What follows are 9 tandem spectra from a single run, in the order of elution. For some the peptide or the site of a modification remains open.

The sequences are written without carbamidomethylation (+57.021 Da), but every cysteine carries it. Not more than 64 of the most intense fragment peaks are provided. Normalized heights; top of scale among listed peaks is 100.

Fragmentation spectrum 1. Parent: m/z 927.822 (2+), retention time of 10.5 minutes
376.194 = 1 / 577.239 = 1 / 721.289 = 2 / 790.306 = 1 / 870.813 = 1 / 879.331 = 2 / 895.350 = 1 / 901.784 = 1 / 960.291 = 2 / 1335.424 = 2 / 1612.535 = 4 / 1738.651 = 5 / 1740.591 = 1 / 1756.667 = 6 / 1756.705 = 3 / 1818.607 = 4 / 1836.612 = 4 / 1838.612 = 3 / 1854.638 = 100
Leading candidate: NQGGYGGSSSSS[Phospho]SY[Phospho]GSGR
Match confidence: speculative, 15%
Not ruled out: NQGGYGGSSSS[Phospho]SSY[Phospho]GSGR (speculative, 15%); NQGGYGGSSSSSS[Phospho]Y[Phospho]GSGR (speculative, 15%); NQGGYGGSSSS[Phospho]S[Phospho]SYGSGR (speculative, 10%)
Neutral mass: 1853.629 Da
Assigned peaks (first sequence):
376.194 = 1 y4 / 577.239 = 1 b6 / 721.289 = 2 b8 / 790.306 = 1 b9-H2O / 870.813 = 1 unassigned / 879.331 = 2 unassigned / 895.350 = 1 b10 / 901.784 = 1 unassigned / 960.291 = 2 y8 / 1335.424 = 2 y13 / 1612.535 = 4 y16 / 1738.651 = 5 unassigned / 1740.591 = 1 y17 / 1756.667 = 6 unassigned / 1756.705 = 3 unassigned / 1818.607 = 4 unassigned / 1836.612 = 4 unassigned / 1838.612 = 3 unassigned / 1854.638 = 100 parent

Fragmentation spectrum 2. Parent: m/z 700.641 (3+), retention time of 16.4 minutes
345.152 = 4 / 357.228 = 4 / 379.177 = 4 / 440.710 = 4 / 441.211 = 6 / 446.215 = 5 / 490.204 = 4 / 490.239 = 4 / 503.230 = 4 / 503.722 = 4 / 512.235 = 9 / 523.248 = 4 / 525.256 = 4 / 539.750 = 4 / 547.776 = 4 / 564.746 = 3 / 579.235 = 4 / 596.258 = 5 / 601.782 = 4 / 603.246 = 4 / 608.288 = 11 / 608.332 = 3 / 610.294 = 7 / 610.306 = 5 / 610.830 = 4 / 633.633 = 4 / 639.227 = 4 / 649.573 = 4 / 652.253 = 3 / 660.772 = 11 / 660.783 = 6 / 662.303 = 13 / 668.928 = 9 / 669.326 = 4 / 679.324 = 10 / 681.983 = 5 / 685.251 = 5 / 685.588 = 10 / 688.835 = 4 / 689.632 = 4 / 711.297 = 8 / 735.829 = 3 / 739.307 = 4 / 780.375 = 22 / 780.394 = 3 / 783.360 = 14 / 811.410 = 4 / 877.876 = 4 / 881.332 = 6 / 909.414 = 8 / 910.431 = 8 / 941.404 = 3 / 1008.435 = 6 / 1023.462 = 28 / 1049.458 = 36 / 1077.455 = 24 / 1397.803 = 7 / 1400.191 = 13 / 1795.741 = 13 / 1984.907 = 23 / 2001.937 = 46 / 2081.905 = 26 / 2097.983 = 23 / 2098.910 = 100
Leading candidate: MRPNSNT[Phospho]PVNETATASDSK
Match confidence: tentative, 60%
Not ruled out: MRPNS[Phospho]NTPVNETATASDSK (speculative, 30%)
Neutral mass: 2098.901 Da
Assigned peaks (first sequence):
345.152 = 4 unassigned / 357.228 = 4 unassigned / 379.177 = 4 unassigned / 440.710 = 4 b8-H3PO4++ / 441.211 = 6 unassigned / 446.215 = 5 unassigned / 490.204 = 4 unassigned / 490.239 = 4 b9-H3PO4++ / 503.230 = 4 y10-H2O++ / 503.722 = 4 y10-NH3++ / 512.235 = 9 y10++ / 523.248 = 4 unassigned / 525.256 = 4 unassigned / 539.750 = 4 unassigned / 547.776 = 4 unassigned / 564.746 = 3 unassigned / 579.235 = 4 unassigned / 596.258 = 5 b10++ / 601.782 = 4 y12-NH3++ / 603.246 = 4 unassigned / 608.288 = 11 y6 / 608.332 = 3 unassigned / 610.294 = 7 y12++ / 610.306 = 5 unassigned / 610.830 = 4 unassigned / 633.633 = 4 unassigned / 639.227 = 4 unassigned / 649.573 = 4 unassigned / 652.253 = 3 b11-NH3++ / 660.772 = 11 b11++ / 660.783 = 6 unassigned / 662.303 = 13 y7-NH3 / 668.928 = 9 unassigned / 669.326 = 4 unassigned / 679.324 = 10 y7 / 681.983 = 5 unassigned / 685.251 = 5 unassigned / 685.588 = 10 unassigned / 688.835 = 4 unassigned / 689.632 = 4 unassigned / 711.297 = 8 b12++ / 735.829 = 3 unassigned / 739.307 = 4 unassigned / 780.375 = 22 y8 / 780.394 = 3 unassigned / 783.360 = 14 b7-H3PO4 / 811.410 = 4 unassigned / 877.876 = 4 unassigned / 881.332 = 6 b7 / 909.414 = 8 y9 / 910.431 = 8 unassigned / 941.404 = 3 unassigned / 1008.435 = 6 unassigned / 1023.462 = 28 y10 / 1049.458 = 36 a9 / 1077.455 = 24 b9 / 1397.803 = 7 unassigned / 1400.191 = 13 unassigned / 1795.741 = 13 y17-NH3 / 1984.907 = 23 unassigned / 2001.937 = 46 unassigned / 2081.905 = 26 unassigned / 2097.983 = 23 unassigned / 2098.910 = 100 unassigned

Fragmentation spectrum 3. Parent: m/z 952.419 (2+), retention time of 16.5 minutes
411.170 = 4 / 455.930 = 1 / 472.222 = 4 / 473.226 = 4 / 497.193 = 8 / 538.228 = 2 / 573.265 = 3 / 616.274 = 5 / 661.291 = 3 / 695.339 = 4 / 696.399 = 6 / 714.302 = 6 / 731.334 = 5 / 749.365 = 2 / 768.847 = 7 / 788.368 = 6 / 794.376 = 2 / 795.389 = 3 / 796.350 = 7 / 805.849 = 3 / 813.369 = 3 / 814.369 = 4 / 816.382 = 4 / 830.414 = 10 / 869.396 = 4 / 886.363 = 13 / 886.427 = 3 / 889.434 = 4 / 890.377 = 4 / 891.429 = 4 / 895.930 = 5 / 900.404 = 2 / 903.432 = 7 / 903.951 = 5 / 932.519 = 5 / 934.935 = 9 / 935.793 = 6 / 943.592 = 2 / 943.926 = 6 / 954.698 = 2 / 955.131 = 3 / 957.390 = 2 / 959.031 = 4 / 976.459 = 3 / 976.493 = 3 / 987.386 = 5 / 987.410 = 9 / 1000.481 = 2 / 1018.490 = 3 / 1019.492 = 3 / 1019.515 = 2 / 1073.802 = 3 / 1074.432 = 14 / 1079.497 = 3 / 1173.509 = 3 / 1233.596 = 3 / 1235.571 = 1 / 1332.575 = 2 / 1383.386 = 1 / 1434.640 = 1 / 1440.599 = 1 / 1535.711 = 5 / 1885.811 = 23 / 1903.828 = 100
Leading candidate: QNQTTSAVSTPAS[Phospho]SETSK
Match confidence: speculative, 25%
Not ruled out: QNQTTSAVSTPASS[Phospho]ETSK (speculative, 25%); QNQTTSAVSTPASSETS[Phospho]K (speculative, 25%); QNQTTSAVSTPASSET[Phospho]SK (speculative, 10%)
Neutral mass: 1902.823 Da
Assigned peaks (first sequence):
411.170 = 4 unassigned / 455.930 = 1 unassigned / 472.222 = 4 b4 / 473.226 = 4 unassigned / 497.193 = 8 unassigned / 538.228 = 2 unassigned / 573.265 = 3 b5 / 616.274 = 5 unassigned / 661.291 = 3 unassigned / 695.339 = 4 unassigned / 696.399 = 6 unassigned / 714.302 = 6 b7-NH3 / 731.334 = 5 b7 / 749.365 = 2 unassigned / 768.847 = 7 unassigned / 788.368 = 6 y8-H3PO4 / 794.376 = 2 unassigned / 795.389 = 3 unassigned / 796.350 = 7 unassigned / 805.849 = 3 unassigned / 813.369 = 3 b8-NH3 / 814.369 = 4 unassigned / 816.382 = 4 unassigned / 830.414 = 10 b8 / 869.396 = 4 unassigned / 886.363 = 13 y8 / 886.427 = 3 unassigned / 889.434 = 4 y9-H3PO4 / 890.377 = 4 unassigned / 891.429 = 4 unassigned / 895.930 = 5 unassigned / 900.404 = 2 b9-NH3 / 903.432 = 7 parent-H3PO4++ / 903.951 = 5 unassigned / 932.519 = 5 unassigned / 934.935 = 9 unassigned / 935.793 = 6 unassigned / 943.592 = 2 unassigned / 943.926 = 6 parent-NH3++ / 954.698 = 2 unassigned / 955.131 = 3 unassigned / 957.390 = 2 unassigned / 959.031 = 4 unassigned / 976.459 = 3 y10-H3PO4 / 976.493 = 3 unassigned / 987.386 = 5 unassigned / 987.410 = 9 y9 / 1000.481 = 2 b10-H2O / 1018.490 = 3 b10 / 1019.492 = 3 unassigned / 1019.515 = 2 unassigned / 1073.802 = 3 unassigned / 1074.432 = 14 y10 / 1079.497 = 3 unassigned / 1173.509 = 3 y11 / 1233.596 = 3 y13-H3PO4 / 1235.571 = 1 unassigned / 1332.575 = 2 unassigned / 1383.386 = 1 unassigned / 1434.640 = 1 unassigned / 1440.599 = 1 b14 / 1535.711 = 5 unassigned / 1885.811 = 23 unassigned / 1903.828 = 100 parent

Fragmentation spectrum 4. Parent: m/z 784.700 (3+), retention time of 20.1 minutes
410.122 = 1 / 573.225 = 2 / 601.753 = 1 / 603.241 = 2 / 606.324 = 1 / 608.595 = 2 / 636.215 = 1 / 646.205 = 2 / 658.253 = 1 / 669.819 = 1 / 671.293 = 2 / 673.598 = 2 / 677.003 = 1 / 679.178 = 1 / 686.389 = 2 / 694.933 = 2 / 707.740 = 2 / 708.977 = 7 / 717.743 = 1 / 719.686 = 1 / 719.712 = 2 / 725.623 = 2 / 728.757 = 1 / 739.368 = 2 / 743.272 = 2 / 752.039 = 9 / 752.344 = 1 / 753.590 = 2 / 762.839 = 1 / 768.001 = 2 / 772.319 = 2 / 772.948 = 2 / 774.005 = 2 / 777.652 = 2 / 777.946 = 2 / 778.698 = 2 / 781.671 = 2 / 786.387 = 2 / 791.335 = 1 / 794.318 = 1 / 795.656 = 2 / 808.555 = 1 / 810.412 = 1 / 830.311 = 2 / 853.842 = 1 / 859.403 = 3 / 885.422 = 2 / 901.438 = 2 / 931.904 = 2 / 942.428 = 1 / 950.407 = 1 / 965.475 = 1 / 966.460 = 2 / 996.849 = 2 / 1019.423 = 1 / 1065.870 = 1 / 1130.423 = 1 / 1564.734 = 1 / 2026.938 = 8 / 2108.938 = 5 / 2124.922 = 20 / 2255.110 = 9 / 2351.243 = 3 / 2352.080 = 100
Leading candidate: VKPET[Phospho]PPRQSHSGSIS[Phospho]PYPK
Match confidence: fair, 70%
Neutral mass: 2351.078 Da
Assigned peaks:
410.122 = 1 unassigned / 573.225 = 2 unassigned / 601.753 = 1 unassigned / 603.241 = 2 unassigned / 606.324 = 1 unassigned / 608.595 = 2 unassigned / 636.215 = 1 unassigned / 646.205 = 2 unassigned / 658.253 = 1 unassigned / 669.819 = 1 unassigned / 671.293 = 2 y5 / 673.598 = 2 unassigned / 677.003 = 1 unassigned / 679.178 = 1 unassigned / 686.389 = 2 y6-H3PO4 / 694.933 = 2 unassigned / 707.740 = 2 unassigned / 708.977 = 7 y18+++ / 717.743 = 1 unassigned / 719.686 = 1 unassigned / 719.712 = 2 unassigned / 725.623 = 2 unassigned / 728.757 = 1 unassigned / 739.368 = 2 unassigned / 743.272 = 2 unassigned / 752.039 = 9 parent-H3PO4+++ / 752.344 = 1 unassigned / 753.590 = 2 unassigned / 762.839 = 1 unassigned / 768.001 = 2 unassigned / 772.319 = 2 unassigned / 772.948 = 2 unassigned / 774.005 = 2 unassigned / 777.652 = 2 unassigned / 777.946 = 2 unassigned / 778.698 = 2 parent-H2O+++ / 781.671 = 2 unassigned / 786.387 = 2 unassigned / 791.335 = 1 unassigned / 794.318 = 1 unassigned / 795.656 = 2 unassigned / 808.555 = 1 unassigned / 810.412 = 1 y15-H3PO4++ / 830.311 = 2 unassigned / 853.842 = 1 unassigned / 859.403 = 3 y15++ / 885.422 = 2 unassigned / 901.438 = 2 unassigned / 931.904 = 2 unassigned / 942.428 = 1 unassigned / 950.407 = 1 unassigned / 965.475 = 1 unassigned / 966.460 = 2 unassigned / 996.849 = 2 unassigned / 1019.423 = 1 unassigned / 1065.870 = 1 unassigned / 1130.423 = 1 unassigned / 1564.734 = 1 unassigned / 2026.938 = 8 y18-H3PO4 / 2108.938 = 5 b18 / 2124.922 = 20 y18 / 2255.110 = 9 unassigned / 2351.243 = 3 unassigned / 2352.080 = 100 parent

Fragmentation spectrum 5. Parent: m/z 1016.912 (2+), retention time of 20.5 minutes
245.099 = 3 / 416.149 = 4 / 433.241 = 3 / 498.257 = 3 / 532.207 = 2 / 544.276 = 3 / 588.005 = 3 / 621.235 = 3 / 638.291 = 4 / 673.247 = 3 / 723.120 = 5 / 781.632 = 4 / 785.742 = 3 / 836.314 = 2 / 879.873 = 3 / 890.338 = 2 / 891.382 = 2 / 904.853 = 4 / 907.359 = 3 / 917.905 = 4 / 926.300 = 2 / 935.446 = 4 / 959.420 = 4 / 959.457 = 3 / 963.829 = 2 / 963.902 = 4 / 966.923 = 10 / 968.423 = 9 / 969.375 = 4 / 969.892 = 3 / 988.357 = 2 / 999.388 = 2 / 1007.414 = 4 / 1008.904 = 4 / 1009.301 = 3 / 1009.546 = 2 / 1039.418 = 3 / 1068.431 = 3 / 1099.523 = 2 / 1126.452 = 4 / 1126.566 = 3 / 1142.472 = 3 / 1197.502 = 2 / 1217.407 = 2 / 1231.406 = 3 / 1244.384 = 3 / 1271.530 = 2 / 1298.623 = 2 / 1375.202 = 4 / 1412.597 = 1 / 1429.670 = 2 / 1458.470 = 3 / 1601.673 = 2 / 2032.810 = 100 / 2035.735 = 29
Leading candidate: NCSASTSQAS[Phospho]PSPCITER
Match confidence: tentative, 45%
Not ruled out: NCSASTSQASPS[Phospho]PCITER (speculative, 35%); NCSASTSQASPSPCIT[Phospho]ER (speculative, 10%)
Neutral mass: 2031.809 Da
Assigned peaks (first sequence):
245.099 = 3 unassigned / 416.149 = 4 unassigned / 433.241 = 3 unassigned / 498.257 = 3 unassigned / 532.207 = 2 unassigned / 544.276 = 3 unassigned / 588.005 = 3 unassigned / 621.235 = 3 b6 / 638.291 = 4 unassigned / 673.247 = 3 unassigned / 723.120 = 5 unassigned / 781.632 = 4 unassigned / 785.742 = 3 unassigned / 836.314 = 2 b8 / 879.873 = 3 y16++ / 890.338 = 2 b9-NH3 / 891.382 = 2 unassigned / 904.853 = 4 unassigned / 907.359 = 3 b9 / 917.905 = 4 unassigned / 926.300 = 2 unassigned / 935.446 = 4 unassigned / 959.420 = 4 unassigned / 959.457 = 3 y8 / 963.829 = 2 unassigned / 963.902 = 4 unassigned / 966.923 = 10 unassigned / 968.423 = 9 unassigned / 969.375 = 4 unassigned / 969.892 = 3 unassigned / 988.357 = 2 unassigned / 999.388 = 2 unassigned / 1007.414 = 4 unassigned / 1008.904 = 4 unassigned / 1009.301 = 3 unassigned / 1009.546 = 2 unassigned / 1039.418 = 3 unassigned / 1068.431 = 3 unassigned / 1099.523 = 2 y10-H3PO4 / 1126.452 = 4 y9 / 1126.566 = 3 unassigned / 1142.472 = 3 unassigned / 1197.502 = 2 y10 / 1217.407 = 2 unassigned / 1231.406 = 3 unassigned / 1244.384 = 3 unassigned / 1271.530 = 2 unassigned / 1298.623 = 2 unassigned / 1375.202 = 4 unassigned / 1412.597 = 1 y12 / 1429.670 = 2 unassigned / 1458.470 = 3 unassigned / 1601.673 = 2 unassigned / 2032.810 = 100 parent / 2035.735 = 29 unassigned

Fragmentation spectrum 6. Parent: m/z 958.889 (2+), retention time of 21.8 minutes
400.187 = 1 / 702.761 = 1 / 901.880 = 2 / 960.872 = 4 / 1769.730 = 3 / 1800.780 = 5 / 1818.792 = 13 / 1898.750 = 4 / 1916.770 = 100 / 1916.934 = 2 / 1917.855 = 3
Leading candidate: DGQVINETS[Phospho]QHHDDLE
Match confidence: tentative, 40%
Not ruled out: DGQVINET[Phospho]SQHHDDLE (speculative, 15%)
Neutral mass: 1915.763 Da
Assigned peaks (first sequence):
400.187 = 1 b4 / 702.761 = 1 y11++ / 901.880 = 2 unassigned / 960.872 = 4 unassigned / 1769.730 = 3 b15 / 1800.780 = 5 unassigned / 1818.792 = 13 unassigned / 1898.750 = 4 unassigned / 1916.770 = 100 parent / 1916.934 = 2 unassigned / 1917.855 = 3 unassigned

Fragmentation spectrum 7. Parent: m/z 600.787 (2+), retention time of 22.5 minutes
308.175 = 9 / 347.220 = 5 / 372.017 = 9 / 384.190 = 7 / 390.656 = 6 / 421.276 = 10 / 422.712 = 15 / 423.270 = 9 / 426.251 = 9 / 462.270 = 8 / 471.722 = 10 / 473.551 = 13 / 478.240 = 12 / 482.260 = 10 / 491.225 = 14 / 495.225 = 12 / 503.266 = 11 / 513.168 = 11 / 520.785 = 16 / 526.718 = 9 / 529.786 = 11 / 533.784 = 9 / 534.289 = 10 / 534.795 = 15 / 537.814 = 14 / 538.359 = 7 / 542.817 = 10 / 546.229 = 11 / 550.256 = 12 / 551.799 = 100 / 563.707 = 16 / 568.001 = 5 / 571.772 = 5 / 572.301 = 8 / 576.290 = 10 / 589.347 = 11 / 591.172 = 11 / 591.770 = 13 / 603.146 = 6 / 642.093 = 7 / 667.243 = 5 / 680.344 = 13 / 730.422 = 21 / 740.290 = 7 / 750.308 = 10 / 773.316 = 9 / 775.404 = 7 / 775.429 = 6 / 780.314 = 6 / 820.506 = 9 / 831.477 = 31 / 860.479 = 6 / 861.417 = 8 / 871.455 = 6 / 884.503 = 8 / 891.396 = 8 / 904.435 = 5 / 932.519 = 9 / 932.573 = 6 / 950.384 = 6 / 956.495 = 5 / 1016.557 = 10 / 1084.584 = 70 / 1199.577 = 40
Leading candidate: S[Phospho]TTTGHLIYK
Match confidence: good, 85%
Not ruled out: ST[Phospho]TTGHLIYK (speculative, 15%)
Modified residues: phosphorylation on S1; Share of listed intensity explained: 26%; Neutral mass: 1199.559 Da
Assigned peaks (first sequence):
308.175 = 9 unassigned / 347.220 = 5 unassigned / 372.017 = 9 unassigned / 384.190 = 7 unassigned / 390.656 = 6 unassigned / 421.276 = 10 unassigned / 422.712 = 15 unassigned / 423.270 = 9 unassigned / 426.251 = 9 unassigned / 462.270 = 8 unassigned / 471.722 = 10 unassigned / 473.551 = 13 unassigned / 478.240 = 12 unassigned / 482.260 = 10 unassigned / 491.225 = 14 unassigned / 495.225 = 12 unassigned / 503.266 = 11 unassigned / 513.168 = 11 unassigned / 520.785 = 16 unassigned / 526.718 = 9 unassigned / 529.786 = 11 unassigned / 533.784 = 9 unassigned / 534.289 = 10 unassigned / 534.795 = 15 unassigned / 537.814 = 14 unassigned / 538.359 = 7 unassigned / 542.817 = 10 unassigned / 546.229 = 11 unassigned / 550.256 = 12 unassigned / 551.799 = 100 parent-H3PO4++ / 563.707 = 16 unassigned / 568.001 = 5 unassigned / 571.772 = 5 unassigned / 572.301 = 8 unassigned / 576.290 = 10 unassigned / 589.347 = 11 unassigned / 591.172 = 11 unassigned / 591.770 = 13 parent-H2O++ / 603.146 = 6 unassigned / 642.093 = 7 unassigned / 667.243 = 5 unassigned / 680.344 = 13 b7-H3PO4 / 730.422 = 21 y6 / 740.290 = 7 unassigned / 750.308 = 10 unassigned / 773.316 = 9 unassigned / 775.404 = 7 unassigned / 775.429 = 6 unassigned / 780.314 = 6 unassigned / 820.506 = 9 unassigned / 831.477 = 31 y7 / 860.479 = 6 unassigned / 861.417 = 8 unassigned / 871.455 = 6 unassigned / 884.503 = 8 unassigned / 891.396 = 8 b8 / 904.435 = 5 unassigned / 932.519 = 9 y8 / 932.573 = 6 unassigned / 950.384 = 6 unassigned / 956.495 = 5 b9-H3PO4 / 1016.557 = 10 y9-NH3 / 1084.584 = 70 unassigned / 1199.577 = 40 unassigned

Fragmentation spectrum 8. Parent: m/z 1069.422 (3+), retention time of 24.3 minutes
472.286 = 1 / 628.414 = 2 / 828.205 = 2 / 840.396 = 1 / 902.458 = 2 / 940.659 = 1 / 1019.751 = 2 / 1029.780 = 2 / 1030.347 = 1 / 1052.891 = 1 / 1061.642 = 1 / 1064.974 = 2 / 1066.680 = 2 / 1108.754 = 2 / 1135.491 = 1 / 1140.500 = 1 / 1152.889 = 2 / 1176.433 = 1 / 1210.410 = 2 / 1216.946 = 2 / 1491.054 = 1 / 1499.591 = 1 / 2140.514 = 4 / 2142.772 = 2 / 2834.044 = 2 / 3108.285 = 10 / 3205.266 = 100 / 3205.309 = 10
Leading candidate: unknown
Neutral mass: 3205.244 Da

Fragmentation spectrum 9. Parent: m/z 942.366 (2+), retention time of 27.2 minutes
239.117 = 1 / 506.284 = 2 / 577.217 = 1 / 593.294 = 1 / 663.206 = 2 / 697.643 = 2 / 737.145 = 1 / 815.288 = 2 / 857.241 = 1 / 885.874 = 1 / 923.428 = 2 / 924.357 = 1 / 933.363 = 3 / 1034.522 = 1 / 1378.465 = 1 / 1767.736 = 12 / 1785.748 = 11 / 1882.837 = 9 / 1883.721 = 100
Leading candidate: THS[Phospho]TSS[Phospho]SLGSGESPFSR
Match confidence: speculative, 20%
Not ruled out: THSTS[Phospho]S[Phospho]SLGSGESPFSR (speculative, 10%); THS[Phospho]TS[Phospho]SSLGSGESPFSR (speculative, 10%); THS[Phospho]TSSS[Phospho]LGSGESPFSR (speculative, 10%)
Neutral mass: 1882.717 Da
Assigned peaks (first sequence):
239.117 = 1 b2 / 506.284 = 2 unassigned / 577.217 = 1 unassigned / 593.294 = 1 y5 / 663.206 = 2 b6-H3PO4 / 697.643 = 2 unassigned / 737.145 = 1 unassigned / 815.288 = 2 unassigned / 857.241 = 1 unassigned / 885.874 = 1 unassigned / 923.428 = 2 y9 / 924.357 = 1 unassigned / 933.363 = 3 parent-H2O++ / 1034.522 = 1 unassigned / 1378.465 = 1 b13 / 1767.736 = 12 unassigned / 1785.748 = 11 unassigned / 1882.837 = 9 unassigned / 1883.721 = 100 parent

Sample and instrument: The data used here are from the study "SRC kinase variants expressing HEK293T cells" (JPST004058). The sample was taken from Homo sapiens. The sample: strain: HEK293T; material: cell lysate; extract: TiO2 phosphopeptide enrichment. Protein digestion was performed with trypsin.